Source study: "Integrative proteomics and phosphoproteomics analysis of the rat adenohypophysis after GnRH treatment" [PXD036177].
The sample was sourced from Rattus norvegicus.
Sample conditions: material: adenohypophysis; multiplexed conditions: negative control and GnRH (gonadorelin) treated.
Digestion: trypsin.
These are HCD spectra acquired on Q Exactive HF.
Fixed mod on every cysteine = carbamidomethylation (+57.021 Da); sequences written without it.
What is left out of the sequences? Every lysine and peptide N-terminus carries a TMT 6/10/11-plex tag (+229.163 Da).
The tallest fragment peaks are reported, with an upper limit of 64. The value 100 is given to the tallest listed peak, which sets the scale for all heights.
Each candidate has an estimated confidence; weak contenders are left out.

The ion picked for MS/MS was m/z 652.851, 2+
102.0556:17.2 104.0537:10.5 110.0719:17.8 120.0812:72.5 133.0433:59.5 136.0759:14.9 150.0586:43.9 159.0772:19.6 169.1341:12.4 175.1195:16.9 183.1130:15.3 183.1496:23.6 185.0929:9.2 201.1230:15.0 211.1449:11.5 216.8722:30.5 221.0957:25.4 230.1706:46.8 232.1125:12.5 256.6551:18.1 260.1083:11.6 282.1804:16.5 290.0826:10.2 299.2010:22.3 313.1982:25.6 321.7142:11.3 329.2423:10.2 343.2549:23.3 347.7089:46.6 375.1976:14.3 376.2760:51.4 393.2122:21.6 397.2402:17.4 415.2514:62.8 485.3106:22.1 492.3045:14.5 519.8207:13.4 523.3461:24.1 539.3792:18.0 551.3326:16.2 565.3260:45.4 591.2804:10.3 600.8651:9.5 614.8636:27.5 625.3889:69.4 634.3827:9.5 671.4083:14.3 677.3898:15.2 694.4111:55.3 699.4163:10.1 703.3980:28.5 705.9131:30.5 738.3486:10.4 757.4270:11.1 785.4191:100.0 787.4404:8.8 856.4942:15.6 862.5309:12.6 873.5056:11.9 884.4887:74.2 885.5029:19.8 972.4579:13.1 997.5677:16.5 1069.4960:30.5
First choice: GQPLCVLSAM
Est. probability: 0.99
Mods: only the fixed ones
Elemental formula: C53[13C]4H98N13[15N]O16S2
Calculated mass: 1303.6831 Da
Matched intensity: 35%
Backbone bonds with an ion: 7 of 9
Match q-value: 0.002
Observed mass: 1303.687 Da
Termini: one end was not made by the enzyme
Residues whose order the peaks leave open: G1-Q2, P3-L4
Marked peaks:
- 104.0537: M immonium
- 133.0433: C(cam) immonium
- 150.0586: y1
- 221.0957: y2
- 230.1706: whole tag
- 397.2402: b2-H2O
- 415.2514: b2
- 625.3889: b4
- 757.4270: a5
- 785.4191: b5
- 856.4942: a6
- 884.4887: b6
- 997.5677: b7